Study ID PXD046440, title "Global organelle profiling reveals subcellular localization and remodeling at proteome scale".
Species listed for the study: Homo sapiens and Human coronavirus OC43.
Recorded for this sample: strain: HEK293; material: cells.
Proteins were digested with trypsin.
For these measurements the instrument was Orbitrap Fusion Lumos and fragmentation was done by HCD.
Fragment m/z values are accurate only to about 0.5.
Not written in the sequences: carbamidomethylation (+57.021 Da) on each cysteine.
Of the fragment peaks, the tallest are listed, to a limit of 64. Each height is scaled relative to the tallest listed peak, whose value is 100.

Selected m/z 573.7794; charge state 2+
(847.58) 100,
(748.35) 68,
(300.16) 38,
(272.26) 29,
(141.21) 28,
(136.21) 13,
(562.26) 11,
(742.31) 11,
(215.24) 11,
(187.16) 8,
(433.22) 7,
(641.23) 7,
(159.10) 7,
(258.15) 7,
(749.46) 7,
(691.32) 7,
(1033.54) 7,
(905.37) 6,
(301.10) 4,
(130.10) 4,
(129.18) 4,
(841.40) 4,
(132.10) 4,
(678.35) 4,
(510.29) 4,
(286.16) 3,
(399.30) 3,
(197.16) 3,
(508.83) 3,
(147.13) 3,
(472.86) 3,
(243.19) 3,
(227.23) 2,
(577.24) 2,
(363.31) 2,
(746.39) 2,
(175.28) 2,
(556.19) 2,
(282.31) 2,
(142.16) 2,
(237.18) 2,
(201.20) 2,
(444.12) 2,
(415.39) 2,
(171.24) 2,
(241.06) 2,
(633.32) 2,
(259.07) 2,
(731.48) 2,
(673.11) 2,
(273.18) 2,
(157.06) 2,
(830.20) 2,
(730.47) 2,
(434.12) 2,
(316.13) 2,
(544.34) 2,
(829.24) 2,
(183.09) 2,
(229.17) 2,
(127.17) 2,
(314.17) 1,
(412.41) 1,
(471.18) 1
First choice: IWVGEEGSGGR
Conf.: 0.99
PTMs: none | Formula: C49H75N15O17 | Calculated monoisotopic mass: 1145.5465 Da | Explained intensity: 65% | Backbone bonds with an ion: 7 of 10 | Order not fixed by the main ion series: G7-G10
What each peak is: 847.58 (y9) | 748.35 (y8) | 300.16 (b2) | 272.26 (a2) | 136.21 (y3-H2O++) | 562.26 (y6) | 215.24 (y2-NH3) | 433.22 (y5) | 159.10 (imm W) | 749.46 (y8 13C) | 691.32 (y7) | 1033.54 (y10) | 399.30 (b3) | 175.28 (y1) | 434.12 (y5 13C)